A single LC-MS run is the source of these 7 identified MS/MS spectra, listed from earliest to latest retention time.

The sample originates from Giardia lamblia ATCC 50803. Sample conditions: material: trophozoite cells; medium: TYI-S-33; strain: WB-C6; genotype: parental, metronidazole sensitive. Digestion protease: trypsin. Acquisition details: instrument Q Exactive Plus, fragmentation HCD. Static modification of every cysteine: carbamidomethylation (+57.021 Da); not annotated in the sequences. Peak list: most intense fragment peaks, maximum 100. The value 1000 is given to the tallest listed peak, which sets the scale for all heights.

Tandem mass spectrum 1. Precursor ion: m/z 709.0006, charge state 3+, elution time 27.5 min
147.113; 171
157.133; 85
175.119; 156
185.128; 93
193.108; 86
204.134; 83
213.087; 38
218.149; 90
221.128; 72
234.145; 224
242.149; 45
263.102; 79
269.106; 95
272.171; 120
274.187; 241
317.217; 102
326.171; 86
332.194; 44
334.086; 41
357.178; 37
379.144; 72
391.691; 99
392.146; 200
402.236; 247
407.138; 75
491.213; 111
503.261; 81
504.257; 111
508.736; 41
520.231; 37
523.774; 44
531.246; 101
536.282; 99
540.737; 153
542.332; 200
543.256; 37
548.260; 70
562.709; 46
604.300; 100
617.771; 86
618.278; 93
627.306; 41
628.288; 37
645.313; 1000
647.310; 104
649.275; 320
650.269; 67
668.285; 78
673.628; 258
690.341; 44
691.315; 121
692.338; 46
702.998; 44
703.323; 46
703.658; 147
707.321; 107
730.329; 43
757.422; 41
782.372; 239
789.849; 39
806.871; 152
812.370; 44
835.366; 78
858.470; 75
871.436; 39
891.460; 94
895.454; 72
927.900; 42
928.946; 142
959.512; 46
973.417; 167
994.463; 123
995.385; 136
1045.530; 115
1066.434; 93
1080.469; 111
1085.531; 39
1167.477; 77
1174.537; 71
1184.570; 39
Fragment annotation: 147.113 (y1 +K), 234.145 (y2 +S), 402.236 (y4 +PA), 891.460 (y9), 1045.530 (y11 +PG), 871.436 (y17(2+)), 928.946 (y18(2+) +D), 994.463 (y19(2+) +M), 269.106 (b2 +HM), 1080.469 (b9), 540.737 (b9(2+)), 617.771 (b11(2+) +PG), 730.329 (b14(2+) +PGA), 193.108 (y4-NH3(2+)), 702.998 (precursor-H2O(3+)), 703.323 (precursor-NH3(3+)), 357.178 (internal TPAS), 543.256 (internal PGPGAY), 618.278 (b11(2+) 13C)
Possible identities:
1) HMDNRPNTNPGPGAYTPASK, 90%

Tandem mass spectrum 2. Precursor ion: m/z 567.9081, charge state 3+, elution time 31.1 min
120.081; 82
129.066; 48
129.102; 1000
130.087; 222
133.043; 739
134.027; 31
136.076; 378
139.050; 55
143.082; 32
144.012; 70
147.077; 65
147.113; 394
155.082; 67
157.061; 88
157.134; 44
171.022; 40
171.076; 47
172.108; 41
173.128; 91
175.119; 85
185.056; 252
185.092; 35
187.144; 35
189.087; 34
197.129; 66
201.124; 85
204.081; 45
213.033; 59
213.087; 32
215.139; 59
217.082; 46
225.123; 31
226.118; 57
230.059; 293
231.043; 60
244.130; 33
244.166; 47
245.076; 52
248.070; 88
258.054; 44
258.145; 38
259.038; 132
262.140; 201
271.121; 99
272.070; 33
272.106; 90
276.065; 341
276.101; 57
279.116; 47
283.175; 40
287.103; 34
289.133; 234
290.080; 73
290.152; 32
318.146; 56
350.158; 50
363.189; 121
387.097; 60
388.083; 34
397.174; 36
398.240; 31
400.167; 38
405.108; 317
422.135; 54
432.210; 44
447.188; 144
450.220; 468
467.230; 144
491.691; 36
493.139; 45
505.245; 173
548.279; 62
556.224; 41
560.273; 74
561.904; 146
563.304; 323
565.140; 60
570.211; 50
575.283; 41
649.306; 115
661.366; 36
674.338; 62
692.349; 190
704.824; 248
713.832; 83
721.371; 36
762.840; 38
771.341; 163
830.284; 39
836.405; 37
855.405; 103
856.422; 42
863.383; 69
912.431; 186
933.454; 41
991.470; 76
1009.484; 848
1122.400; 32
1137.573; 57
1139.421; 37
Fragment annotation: 147.113 (y1 +K), 262.140 (y2 +D), 363.189 (y3 +T), 450.220 (y4 +S), 563.304 (y5 +I), 692.349 (y6 +E), 855.405 (y7 +Y), 912.431 (y8 +G), 1009.484 (y9 +P), 505.245 (y9(2+)), 1137.573 (y10 +K), 649.306 (y11(2+) +C), 713.832 (y12(2+) +E), 771.341 (y13(2+) +D), 276.065 (b2 +CD), 405.108 (b3 +E), 565.140 (b4 +C), 1139.421 (b9), 570.211 (b9(2+)), 129.102 (y1-H2O), 130.087 (y1-NH3), 244.130 (y2-H2O), 432.210 (y4-H2O), 674.338 (y6-H2O), 991.470 (y9-H2O), 704.824 (y12-H2O(2+)), 762.840 (y13-NH3(2+)), 258.054 (b2-H2O), 387.097 (b3-H2O), 830.284 (b7-NH3), 1122.400 (b9-NH3), 133.043 (a1), 248.070 (a2), 561.904 (precursor-H2O(3+)), 155.082 (internal PG), 171.076 (internal ST-H2O), 173.128 (internal IS-CO), 189.087 (internal ST), 201.124 (internal IS), 217.082 (internal TD), 245.076 (internal DE), 272.070 (internal EC-H2O), 283.175 (internal KPG), 289.133 (internal CK), 290.080 (internal EC), 318.146 (internal PGY), 447.188 (internal PGYE), 560.273 (internal PGYEI), 136.076 (Imm-Y)
Possible identities:
1) CDECKPGYEISTDK, 99%

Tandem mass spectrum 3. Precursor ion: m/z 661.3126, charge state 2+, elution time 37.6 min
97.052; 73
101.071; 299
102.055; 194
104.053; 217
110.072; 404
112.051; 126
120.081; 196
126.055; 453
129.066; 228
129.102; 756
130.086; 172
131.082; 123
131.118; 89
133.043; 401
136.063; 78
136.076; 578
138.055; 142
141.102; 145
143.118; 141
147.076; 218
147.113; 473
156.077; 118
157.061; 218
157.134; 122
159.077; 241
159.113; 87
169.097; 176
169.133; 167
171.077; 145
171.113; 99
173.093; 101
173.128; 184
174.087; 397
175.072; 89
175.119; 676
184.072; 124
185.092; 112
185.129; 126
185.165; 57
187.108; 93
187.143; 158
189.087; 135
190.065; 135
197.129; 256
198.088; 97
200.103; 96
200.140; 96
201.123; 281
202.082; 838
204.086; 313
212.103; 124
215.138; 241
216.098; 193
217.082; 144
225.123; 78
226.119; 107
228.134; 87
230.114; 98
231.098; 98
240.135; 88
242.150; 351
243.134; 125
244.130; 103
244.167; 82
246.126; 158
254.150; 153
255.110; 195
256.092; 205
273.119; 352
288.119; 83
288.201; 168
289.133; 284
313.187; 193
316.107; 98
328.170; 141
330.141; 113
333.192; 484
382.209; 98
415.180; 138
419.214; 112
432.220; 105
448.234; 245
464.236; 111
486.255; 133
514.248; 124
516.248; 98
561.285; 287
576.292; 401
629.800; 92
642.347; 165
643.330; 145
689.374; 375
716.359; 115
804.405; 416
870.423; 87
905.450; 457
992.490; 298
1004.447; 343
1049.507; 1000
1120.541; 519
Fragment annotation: 175.119 (y1 +R), 288.201 (y2 +L), 448.234 (y3 +C), 576.292 (y4 +Q), 689.374 (y5 +I), 804.405 (y6 +D), 905.450 (y7 +T), 992.490 (y8 +S), 1049.507 (y9 +G), 1120.541 (y10 +A), 202.082 (b2 +NS), 273.119 (b3 +A), 330.141 (b4 +G), 516.248 (y9-H2O(2+)), 184.072 (b2-H2O), 255.110 (b3-H2O), 256.092 (b3-NH3), 174.087 (a2), 198.088 (internal SAG-H2O), 216.098 (internal SAG), 101.071 (Imm-Q), 133.043 (Imm-C(cam))
Possible identities:
1) NSAGSTDIQCLR, 99%

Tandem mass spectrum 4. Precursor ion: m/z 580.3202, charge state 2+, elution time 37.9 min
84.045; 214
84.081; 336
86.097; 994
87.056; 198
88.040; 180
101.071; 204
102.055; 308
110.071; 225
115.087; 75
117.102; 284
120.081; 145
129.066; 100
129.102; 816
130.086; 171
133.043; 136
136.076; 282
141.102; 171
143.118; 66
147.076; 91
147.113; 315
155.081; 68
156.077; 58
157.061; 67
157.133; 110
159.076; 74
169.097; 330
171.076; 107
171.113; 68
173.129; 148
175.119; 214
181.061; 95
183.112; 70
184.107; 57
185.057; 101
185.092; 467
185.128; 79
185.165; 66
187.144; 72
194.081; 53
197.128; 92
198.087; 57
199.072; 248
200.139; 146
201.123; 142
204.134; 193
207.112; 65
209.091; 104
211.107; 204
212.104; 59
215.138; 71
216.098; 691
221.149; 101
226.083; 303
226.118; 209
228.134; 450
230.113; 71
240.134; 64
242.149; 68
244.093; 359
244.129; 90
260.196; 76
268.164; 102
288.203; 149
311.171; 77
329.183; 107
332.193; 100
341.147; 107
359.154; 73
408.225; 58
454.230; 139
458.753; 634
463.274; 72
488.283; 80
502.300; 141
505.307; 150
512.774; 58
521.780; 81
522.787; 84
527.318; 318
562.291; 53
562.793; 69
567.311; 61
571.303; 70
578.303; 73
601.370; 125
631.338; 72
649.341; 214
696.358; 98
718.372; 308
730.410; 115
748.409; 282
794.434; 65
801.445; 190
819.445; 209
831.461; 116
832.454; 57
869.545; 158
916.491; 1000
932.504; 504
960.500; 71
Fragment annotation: 147.113 (y1 +K), 204.134 (y2 +G), 332.193 (y3 +Q), 502.300 (y5 +GL), 631.338 (y6 +E), 718.372 (y7 +S), 831.461 (y8 +L), 932.504 (y9 +T), 228.134 (b2 +VQ), 329.183 (b3 +T), 129.102 (y1-H2O), 130.086 (y1-NH3), 521.780 (y10-H2O(2+)), 211.107 (b2-NH3), 311.171 (b3-H2O), 200.139 (a2), 84.045 (Imm-E-H2O), 84.081 (Imm-K-NH3), 86.097 (Imm-L/I), 101.071 (Imm-Q), 102.055 (Imm-E)
Possible identities:
1) VQTLSEGLQGK, 99%
Apparently also in the isolation window: DKDAEIAELR [z=2] - 175.119 (y1), 244.129 (b2), 288.203 (y2), 359.154 (b3), 488.283 (y4), 601.370 (y5), 730.410 (y6), 801.445 (y7)

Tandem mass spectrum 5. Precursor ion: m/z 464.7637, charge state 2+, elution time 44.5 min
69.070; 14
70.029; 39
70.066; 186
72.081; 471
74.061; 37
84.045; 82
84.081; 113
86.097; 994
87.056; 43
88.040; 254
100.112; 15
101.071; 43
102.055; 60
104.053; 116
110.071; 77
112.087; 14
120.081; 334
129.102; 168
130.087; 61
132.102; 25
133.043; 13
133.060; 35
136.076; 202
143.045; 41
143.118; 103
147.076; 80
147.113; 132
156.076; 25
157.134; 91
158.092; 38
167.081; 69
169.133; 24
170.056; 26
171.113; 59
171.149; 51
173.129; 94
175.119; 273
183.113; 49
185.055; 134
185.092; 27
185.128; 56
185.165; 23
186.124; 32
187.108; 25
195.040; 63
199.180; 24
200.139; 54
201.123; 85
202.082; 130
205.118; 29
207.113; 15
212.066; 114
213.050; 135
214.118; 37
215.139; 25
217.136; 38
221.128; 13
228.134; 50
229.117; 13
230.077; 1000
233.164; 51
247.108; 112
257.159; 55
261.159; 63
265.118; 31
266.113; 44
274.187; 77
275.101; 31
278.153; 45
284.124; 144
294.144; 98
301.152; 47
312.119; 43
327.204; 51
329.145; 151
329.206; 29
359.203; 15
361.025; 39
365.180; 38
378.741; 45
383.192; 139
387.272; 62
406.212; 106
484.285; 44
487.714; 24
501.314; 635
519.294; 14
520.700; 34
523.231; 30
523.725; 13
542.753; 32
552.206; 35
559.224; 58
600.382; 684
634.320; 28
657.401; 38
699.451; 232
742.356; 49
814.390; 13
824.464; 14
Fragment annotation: 175.119 (y1 +R), 274.187 (y2 +V), 387.272 (y3 +I), 501.314 (y4 +N), 600.382 (y5 +V), 699.451 (y6 +V), 230.077 (b2 +DN), 329.145 (b3 +V), 158.092 (y1-NH3), 257.159 (y2-NH3), 484.285 (y4-NH3), 212.066 (b2-H2O), 213.050 (b2-NH3), 312.119 (b3-NH3), 88.040 (a1), 202.082 (a2), 301.152 (a3), 186.124 (internal NV-CO), 200.139 (internal NI-CO), 214.118 (internal NV), 228.134 (internal NI), 327.204 (internal VNI), 72.081 (Imm-V), 86.097 (Imm-L/I), 87.056 (Imm-N), 112.087 (Imm-R-NH3)
Possible identities:
1) DNVVNIVR, 99%

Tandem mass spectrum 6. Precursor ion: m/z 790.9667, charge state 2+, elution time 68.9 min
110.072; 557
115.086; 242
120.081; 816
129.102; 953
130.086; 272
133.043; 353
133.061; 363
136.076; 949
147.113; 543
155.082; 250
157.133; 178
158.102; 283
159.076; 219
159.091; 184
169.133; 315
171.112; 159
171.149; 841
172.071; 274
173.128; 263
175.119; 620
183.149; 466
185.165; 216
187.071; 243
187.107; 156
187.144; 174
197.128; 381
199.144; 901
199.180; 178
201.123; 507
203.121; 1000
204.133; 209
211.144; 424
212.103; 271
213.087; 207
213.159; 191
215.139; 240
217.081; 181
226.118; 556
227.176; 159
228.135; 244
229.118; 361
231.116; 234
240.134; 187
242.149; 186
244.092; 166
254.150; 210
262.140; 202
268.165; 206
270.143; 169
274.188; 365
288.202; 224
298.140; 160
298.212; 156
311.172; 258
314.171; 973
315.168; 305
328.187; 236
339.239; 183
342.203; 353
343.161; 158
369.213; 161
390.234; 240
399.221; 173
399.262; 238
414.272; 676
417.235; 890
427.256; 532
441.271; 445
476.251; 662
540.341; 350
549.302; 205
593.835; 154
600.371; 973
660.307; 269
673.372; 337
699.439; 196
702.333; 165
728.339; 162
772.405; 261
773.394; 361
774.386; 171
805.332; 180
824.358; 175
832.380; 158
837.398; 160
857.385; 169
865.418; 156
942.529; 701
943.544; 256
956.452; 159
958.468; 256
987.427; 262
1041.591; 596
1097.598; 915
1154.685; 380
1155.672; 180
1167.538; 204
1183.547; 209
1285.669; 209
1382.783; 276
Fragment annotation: 147.113 (y1 +K), 262.140 (y2 +D), 390.234 (y3 +K), 600.371 (y5 +PI), 699.439 (y6 +V), 942.529 (y8 +NE), 1041.591 (y9 +V), 1154.685 (y10 +L), 1382.783 (y12 +DL), 199.144 (b2 +VV), 314.171 (b3 +D), 427.256 (b4 +L), 540.341 (b5 +L), 129.102 (y1-H2O), 130.086 (y1-NH3), 171.149 (a2), 399.262 (a4), 328.187 (internal VDL), 339.239 (internal PIK), 342.203 (internal DLL), 343.161 (internal VNE), 441.271 (internal VDLL)
Possible identities:
1) VVDLLVNEVPIKDK, 99%

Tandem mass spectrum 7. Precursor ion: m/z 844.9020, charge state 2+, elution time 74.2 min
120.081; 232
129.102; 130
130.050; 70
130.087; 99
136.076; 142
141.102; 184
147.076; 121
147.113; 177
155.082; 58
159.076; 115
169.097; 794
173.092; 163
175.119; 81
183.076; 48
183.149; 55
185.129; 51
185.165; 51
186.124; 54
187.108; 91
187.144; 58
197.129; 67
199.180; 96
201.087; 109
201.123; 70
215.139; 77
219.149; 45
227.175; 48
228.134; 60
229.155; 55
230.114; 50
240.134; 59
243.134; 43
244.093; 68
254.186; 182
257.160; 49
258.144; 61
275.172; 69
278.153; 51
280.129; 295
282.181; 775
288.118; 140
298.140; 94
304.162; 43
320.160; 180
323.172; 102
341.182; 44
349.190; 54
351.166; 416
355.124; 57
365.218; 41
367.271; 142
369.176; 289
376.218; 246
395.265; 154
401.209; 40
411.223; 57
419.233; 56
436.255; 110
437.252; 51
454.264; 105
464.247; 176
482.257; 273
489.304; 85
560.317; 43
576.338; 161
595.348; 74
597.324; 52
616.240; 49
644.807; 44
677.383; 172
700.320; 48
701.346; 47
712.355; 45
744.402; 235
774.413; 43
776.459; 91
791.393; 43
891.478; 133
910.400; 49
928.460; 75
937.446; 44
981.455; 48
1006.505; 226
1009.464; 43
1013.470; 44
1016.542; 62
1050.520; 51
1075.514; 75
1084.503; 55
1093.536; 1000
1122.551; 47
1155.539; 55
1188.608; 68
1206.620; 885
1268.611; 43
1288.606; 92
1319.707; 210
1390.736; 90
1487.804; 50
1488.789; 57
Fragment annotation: 147.113 (y1 +K), 278.153 (y2 +M), 349.190 (y3 +A), 791.393 (y7), 928.460 (y8 +H), 1288.606 (y11 +SCL), 644.807 (y11(2+)), 701.346 (y12(2+) +I), 159.076 (b2 +SA), 288.118 (b3 +E), 129.102 (y1-H2O), 130.087 (y1-NH3)
Possible identities:
1) SAEISCLHEALEAMK, 90%